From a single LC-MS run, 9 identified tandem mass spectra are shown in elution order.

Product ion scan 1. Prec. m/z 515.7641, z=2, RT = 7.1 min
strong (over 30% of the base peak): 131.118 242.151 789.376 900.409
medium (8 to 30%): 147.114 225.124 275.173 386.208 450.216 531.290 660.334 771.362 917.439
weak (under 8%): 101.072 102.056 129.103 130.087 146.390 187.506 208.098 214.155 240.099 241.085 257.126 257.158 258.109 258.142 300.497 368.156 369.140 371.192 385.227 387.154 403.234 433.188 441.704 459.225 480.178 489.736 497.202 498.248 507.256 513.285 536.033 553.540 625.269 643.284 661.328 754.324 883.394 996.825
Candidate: LQEEQQQK
Conf.: 99%
Molecular formula: C42H71N13O17; Mass error: +4.4 ppm; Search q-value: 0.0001; Order taken from the database: none
Interpreted peaks: imm. Q (101.072), imm. E (102.056), y_1-H2O (129.103), y_1-NH3 (130.087), y_1 (147.114), a_2 (214.155), b_2-NH3 (225.124), int QE-H2O (240.099), b_2 (242.151), int QQ (257.126), int QE (258.109), y_2-NH3 (258.142), y_2 (275.173), int QEE-H2O (369.140), b_3 (371.192), y_3-NH3 (386.208), int QEE (387.154), y_3 (403.234), y_7-H2O++ (450.216), y_7++ (459.225), parent-NH3++ (507.256), y_4-H2O (513.285), y_4 (531.290), y_5 (660.334), y_6-H2O (771.362), y_6 (789.376), y_7-NH3 (900.409), y_7 (917.439)

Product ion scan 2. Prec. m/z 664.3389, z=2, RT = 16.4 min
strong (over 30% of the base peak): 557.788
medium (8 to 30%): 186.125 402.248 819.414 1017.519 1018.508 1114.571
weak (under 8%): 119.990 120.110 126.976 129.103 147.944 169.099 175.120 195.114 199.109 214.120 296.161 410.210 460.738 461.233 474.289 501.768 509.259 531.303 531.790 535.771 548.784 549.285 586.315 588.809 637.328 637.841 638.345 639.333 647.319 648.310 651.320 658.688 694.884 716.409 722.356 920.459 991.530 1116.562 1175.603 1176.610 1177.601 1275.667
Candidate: NVPPTPANYAQR
Conf.: 90%
Molecular formula: C58H90N18O18; Mass error: -3.6 ppm; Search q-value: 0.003; Order taken from the database: N1-V2, N8-Q11
Interpreted peaks: int PA (169.099), y_1 (175.120), a_2 (186.125), int PP (195.114), int PT (199.109), b_2 (214.120), int PPT (296.161), y_7++ (410.210), y_8++ (460.738), y_9++ (509.259), y_10-H2O++ (548.784), y_10++ (557.788), y_5 (651.320), y_6 (722.356), y_7 (819.414), y_8 (920.459), y_9 (1017.519), y_10 (1114.571)

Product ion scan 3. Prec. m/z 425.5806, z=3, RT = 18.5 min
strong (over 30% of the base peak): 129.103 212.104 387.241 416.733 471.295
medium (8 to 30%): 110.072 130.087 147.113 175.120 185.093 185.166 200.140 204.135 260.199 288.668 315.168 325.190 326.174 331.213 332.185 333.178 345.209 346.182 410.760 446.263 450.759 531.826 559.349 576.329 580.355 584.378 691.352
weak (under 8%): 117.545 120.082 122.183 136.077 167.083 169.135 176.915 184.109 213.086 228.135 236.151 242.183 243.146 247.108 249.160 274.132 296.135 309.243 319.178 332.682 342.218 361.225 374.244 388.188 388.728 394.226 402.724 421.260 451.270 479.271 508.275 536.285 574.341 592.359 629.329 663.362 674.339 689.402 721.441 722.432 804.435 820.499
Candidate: DPNKVHIPNIK
Conf.: 99%
Molecular formula: C57H95N17O16; Mass error: +4.5 ppm; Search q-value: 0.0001; Order taken from the database: N3-K4
Interpreted peaks: imm. H (110.072), y_1-H2O (129.103), y_1-NH3 (130.087), y_1 (147.113), a_2 (185.093), b_2 (213.086), y_4++ (236.151), y_2 (260.199), int IPN (325.190), int NKV (342.218), b_6++ (346.182), y_6++ (361.225), y_3 (374.244), y_10+++ (387.241), b_7++ (402.724), y_7++ (410.760), y_4 (471.295), b_9++ (508.275), y_9++ (531.826), b_5-H2O (536.285), int PNKVH (576.329), y_10++ (580.355), y_5 (584.378), a_6 (663.362), b_6-NH3 (674.339), b_6 (691.352), y_6 (721.441), b_7 (804.435), y_7 (820.499)

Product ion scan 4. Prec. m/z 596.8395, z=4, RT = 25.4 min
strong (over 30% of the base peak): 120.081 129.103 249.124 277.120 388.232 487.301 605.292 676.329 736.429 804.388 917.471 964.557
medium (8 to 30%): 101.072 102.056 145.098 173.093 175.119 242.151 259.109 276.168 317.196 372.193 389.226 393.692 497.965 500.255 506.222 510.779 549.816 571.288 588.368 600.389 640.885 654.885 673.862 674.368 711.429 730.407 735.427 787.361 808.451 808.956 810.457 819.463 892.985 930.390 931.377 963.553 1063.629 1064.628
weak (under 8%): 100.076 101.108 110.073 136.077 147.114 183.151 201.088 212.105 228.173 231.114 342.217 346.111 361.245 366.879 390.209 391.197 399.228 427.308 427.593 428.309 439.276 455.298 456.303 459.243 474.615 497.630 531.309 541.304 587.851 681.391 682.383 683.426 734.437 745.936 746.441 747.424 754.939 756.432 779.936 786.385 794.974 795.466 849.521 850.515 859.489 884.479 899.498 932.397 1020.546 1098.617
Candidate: KVNIVVHGHNPLLSEM(ox)IVAAAR
Conf.: 99%
Molecular formula: C105H178N32O29S; Mass error: +5.5 ppm; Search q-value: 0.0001; Order taken from the database: K1-V2, V5-N10
Interpreted peaks: a_1 (101.108), imm. E (102.056), imm. H (110.073), y_1 (175.119), b_2 (228.173), int VAA (242.151), y_3 (317.196), b_3 (342.217), b_10+++ (366.879), y_4 (388.232), b_11+++ (399.228), a_4 (427.308), b_4 (455.298), b_13+++ (474.615), y_5 (487.301), b_10-NH3++ (541.304), b_10++ (549.816), y_6 (600.389), b_12++ (654.885), y_7-CH4SO (683.426), b_13++ (711.429), b_14-H2O++ (745.936), b_14-H2O++ M+1 (746.441), y_7 (747.424), b_14++ (754.939), b_15-H2O++ (810.457), b_15++ (819.463), b_16-NH3++ (884.479), b_16++ (892.985), y_9-CH4SO (899.498), b_10 (1098.617)

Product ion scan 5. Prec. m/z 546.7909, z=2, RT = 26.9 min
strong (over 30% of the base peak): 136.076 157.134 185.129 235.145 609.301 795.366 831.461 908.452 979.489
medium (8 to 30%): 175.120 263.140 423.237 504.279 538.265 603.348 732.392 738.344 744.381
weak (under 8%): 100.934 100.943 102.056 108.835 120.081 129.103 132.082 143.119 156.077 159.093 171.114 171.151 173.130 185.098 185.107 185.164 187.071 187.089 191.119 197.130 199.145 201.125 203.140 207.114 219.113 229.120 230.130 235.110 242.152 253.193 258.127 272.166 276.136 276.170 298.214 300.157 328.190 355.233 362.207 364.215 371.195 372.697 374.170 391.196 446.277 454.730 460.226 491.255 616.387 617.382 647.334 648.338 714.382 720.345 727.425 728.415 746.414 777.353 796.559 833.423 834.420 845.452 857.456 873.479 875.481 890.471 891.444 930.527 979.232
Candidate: IALGEADFTR
Conf.: 99%
Molecular formula: C48H77N13O16; Mass error: +5.6 ppm; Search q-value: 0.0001; Order taken from the database: none
Interpreted peaks: imm. E (102.056), imm. F (120.081), int LG-CO (143.119), a_2 (157.134), int LG (171.114), y_1 (175.120), b_2 (185.129), int GE (187.071), int ALG (242.152), y_2 (276.170), b_3 (298.214), int LGE (300.157), b_4 (355.233), int ALGE (371.195), y_3 (423.237), y_8++ (454.730), y_4 (538.265), y_5 (609.301), y_6 (738.344), y_7-H2O (777.353), y_7 (795.366), y_8 (908.452), y_9 (979.489)
Probably mixed in: YVVEVLTDR/2 at m/z 547.30, with b_2 (263.140), b_3 (362.207), y_3 (391.196), b_4 (491.255), y_4 (504.279), y_5 (603.348), y_6 (732.392), y_7 (831.461), y_8 (930.527)

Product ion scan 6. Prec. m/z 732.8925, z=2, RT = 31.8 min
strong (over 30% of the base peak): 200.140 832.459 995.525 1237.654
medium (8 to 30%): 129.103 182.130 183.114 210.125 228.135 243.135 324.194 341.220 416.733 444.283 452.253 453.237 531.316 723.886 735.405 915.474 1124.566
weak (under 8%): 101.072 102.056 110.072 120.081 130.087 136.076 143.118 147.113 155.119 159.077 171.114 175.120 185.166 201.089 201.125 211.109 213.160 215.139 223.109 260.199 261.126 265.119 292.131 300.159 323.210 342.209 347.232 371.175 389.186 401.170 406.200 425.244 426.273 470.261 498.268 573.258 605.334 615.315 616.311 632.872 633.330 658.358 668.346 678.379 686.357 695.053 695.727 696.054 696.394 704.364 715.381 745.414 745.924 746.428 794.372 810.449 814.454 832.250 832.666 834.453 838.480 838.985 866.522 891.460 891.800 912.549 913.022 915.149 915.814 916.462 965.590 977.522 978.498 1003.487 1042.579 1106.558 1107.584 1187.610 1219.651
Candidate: QVLEYPGFSPSLK
Conf.: 99%
Molecular formula: C69H105N15O20; Mass error: +3.0 ppm; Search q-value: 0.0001; Order taken from the database: Q1-V2
Interpreted peaks: a_1 (101.072), imm. E (102.056), imm. F (120.081), y_1-H2O (129.103), y_1-NH3 (130.087), imm. Y (136.076), y_1 (147.113), int SL-H2O (183.114), int VL-CO (185.166), a_2 (200.140), int SL (201.125), b_2-H2O (210.125), b_2-NH3 (211.109), int VL (213.160), int LE-CO (215.139), b_2 (228.135), int LE (243.135), y_2 (260.199), int YP (261.126), int GFS (292.131), b_3-H2O (323.210), b_3-NH3 (324.194), b_3 (341.220), y_3 (347.232), int PGFS (389.186), int LEY (406.200), y_8++ (416.733), y_4-H2O (426.273), y_4 (444.283), b_4-H2O (452.253), b_4-NH3 (453.237), b_4 (470.261), y_9++ (498.268), y_5 (531.316), a_5 (605.334), b_5-H2O (615.315), b_5 (633.330), y_6 (678.379), parent-H2O++ (723.886), y_7 (735.405), y_8-H2O (814.454), y_8 (832.459), b_8-H2O (916.462), y_9-H2O (977.522), y_9-NH3 (978.498), y_9 (995.525), b_9-H2O (1003.487), y_10-H2O (1106.558), y_10 (1124.566), y_11-H2O (1219.651), y_11 (1237.654)

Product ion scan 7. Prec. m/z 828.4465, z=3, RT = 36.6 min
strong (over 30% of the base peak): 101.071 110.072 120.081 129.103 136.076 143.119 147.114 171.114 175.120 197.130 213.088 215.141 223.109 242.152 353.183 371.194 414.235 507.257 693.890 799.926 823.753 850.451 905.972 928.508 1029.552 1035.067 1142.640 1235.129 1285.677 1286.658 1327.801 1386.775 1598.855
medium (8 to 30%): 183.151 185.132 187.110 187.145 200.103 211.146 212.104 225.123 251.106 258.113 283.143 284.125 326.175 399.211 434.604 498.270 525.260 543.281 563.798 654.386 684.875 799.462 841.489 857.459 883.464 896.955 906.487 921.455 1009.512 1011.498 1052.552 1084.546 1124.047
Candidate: ELQATLQTPDPFLTETSTHLLK
Conf.: 99%
Molecular formula: C111H179N27O37; Mass error: +8.9 ppm; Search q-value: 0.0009; Order taken from the database: E1-Q3, A4-T5, L6-Q7, P9-D10, P11-F12, T16-H19
Interpreted peaks: imm. Q (101.071), imm. H (110.072), imm. F (120.081), y_1-H2O (129.103), y_1 (147.114), y_3++ (187.145), int QA (200.103), int PD (213.088), a_2 (215.141), b_2-H2O (225.123), int LQ (242.152), b_3-H2O (353.183), b_3 (371.194), int LQAT (414.235), b_5 (543.281), y_12-H2O++ (684.875), y_12++ (693.890), y_7 (799.462), y_14++ (799.926), y_15++ (850.451), y_16-NH3++ (905.972), y_8 (928.508), y_9 (1029.552), y_10 (1142.640), y_12 (1386.775), y_14 (1598.855)

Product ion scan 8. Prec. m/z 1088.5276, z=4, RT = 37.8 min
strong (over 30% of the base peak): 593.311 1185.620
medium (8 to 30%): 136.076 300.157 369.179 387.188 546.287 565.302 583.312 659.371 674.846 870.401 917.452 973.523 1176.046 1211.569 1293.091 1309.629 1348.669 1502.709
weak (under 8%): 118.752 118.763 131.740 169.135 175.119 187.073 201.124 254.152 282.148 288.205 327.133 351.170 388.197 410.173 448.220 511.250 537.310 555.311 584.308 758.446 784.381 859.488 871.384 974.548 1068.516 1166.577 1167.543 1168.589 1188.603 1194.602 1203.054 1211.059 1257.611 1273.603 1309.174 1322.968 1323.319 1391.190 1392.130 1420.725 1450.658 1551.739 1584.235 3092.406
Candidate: EGLSPVPAVNEPFDPAKHEAIMQEETDAYPDNTVIEELR
Conf.: 90%
Molecular formula: C190H292N48O67S; Mass error: +4.0 ppm; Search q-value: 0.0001; Order taken from the database: E1-G2, P5-V6, P7-A28, P30-D31
Interpreted peaks: imm. Y (136.076), y_1 (175.119), b_2 (187.073), int LS (201.124), b_3-H2O (282.148), y_2 (288.205), b_3 (300.157), int PDN (327.133), b_4-H2O (369.179), b_4 (387.188), int PAVNE (511.250), y_4 (546.287), b_6-H2O (565.302), b_6 (583.312), y_10-H2O++ (584.308), y_10++ (593.311), y_5 (659.371), y_11++ (674.846), y_6 (758.446), y_7 (859.488), y_8 (973.523), y_10-NH3 (1168.589), y_10 (1185.620), y_22-H2O++ (1293.091), y_11 (1348.669)

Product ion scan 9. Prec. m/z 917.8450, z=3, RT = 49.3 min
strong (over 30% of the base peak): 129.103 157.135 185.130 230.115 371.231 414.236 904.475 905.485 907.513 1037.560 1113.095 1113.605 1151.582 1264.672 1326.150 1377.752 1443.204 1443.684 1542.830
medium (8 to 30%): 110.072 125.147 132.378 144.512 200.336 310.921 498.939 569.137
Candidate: LATQIGSGLTGVLYILDEPSIGLHQR
Conf.: 90%
Molecular formula: C123H203N33O38; Mass error: +6.0 ppm; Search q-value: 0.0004; Order taken from the database: L1-A2, T3-Q4, G6-T10, G11-Y14, D17-E18, P19-R26
Interpreted peaks: imm. H (110.072), a_2 (157.135), b_2 (185.130), int TQ (230.115), int LTGV (371.231), b_4 (414.236), y_16++ (905.485), y_8 (907.513), y_21++ (1113.095), y_21++ M+1 (1113.605), y_10 (1151.582), y_11 (1264.672), y_12 (1377.752)

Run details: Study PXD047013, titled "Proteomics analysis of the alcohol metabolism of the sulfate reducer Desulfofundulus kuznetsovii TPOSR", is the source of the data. The sample is from Desulfofundulus sp. TPOSR. Sample conditions: strain: TPOSR (DSM 110707); genome: GCF_011393055.1; material: cells; treatment: lactate (20 mM) as electron donor; time: mid-exponential phase. Proteins were subjected to digestion with trypsin. Fragment spectra were generated by HCD and measured on Orbitrap Exploris 480.